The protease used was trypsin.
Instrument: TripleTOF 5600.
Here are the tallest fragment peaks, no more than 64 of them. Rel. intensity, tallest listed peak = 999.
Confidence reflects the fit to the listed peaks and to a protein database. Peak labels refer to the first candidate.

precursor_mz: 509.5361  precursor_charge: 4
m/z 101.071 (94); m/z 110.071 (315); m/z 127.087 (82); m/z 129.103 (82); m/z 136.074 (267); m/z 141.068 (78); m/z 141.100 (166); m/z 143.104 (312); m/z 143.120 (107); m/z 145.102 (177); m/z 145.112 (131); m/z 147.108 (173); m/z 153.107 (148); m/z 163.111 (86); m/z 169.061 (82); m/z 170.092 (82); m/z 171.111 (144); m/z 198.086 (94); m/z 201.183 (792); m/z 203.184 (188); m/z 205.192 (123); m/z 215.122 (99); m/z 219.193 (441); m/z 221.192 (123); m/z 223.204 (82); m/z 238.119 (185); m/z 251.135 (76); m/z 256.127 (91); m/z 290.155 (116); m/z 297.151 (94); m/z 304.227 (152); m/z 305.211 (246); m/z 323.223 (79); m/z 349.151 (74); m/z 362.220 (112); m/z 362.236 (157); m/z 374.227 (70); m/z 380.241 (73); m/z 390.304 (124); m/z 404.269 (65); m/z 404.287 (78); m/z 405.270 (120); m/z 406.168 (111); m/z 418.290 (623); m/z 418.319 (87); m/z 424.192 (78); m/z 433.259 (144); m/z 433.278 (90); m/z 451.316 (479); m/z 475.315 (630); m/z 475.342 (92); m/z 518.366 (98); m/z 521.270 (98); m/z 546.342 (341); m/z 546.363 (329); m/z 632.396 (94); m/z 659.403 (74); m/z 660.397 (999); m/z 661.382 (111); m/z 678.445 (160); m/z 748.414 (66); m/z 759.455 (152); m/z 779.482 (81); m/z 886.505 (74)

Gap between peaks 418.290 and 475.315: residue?
The gap comes to 57.025. The residue that fits is glycine (G), residue mass 57.021.

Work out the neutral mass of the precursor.
2034.115 Da, where the mass equals 4 times (m/z − 1.00728).

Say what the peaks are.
{"101.071": "immonium Q", "238.119": "int(GPT-18)", "256.127": "int(GPT)", "305.211": "tag ion", "390.304": "a1", "418.290": "b1", "451.316": "y1", "475.315": "b2", "518.366": "a3", "546.363": "b3", "632.396": "a4", "660.397": "b4", "678.445": "y4", "759.455": "b5", "779.482": "y5", "886.505": "b7-17"}

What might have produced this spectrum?
[iTRAQ8plex]-LGANVGSAQGPTGLGK[iTRAQ8plex] (very high)

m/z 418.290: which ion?
m/z 418.290 is labelled b1, which refers to the first residue (L), charge 1+.

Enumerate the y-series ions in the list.
y1, y4 and y5.

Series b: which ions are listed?
b1, b2, b3, b4 and b5.

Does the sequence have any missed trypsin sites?
The peptide contains none.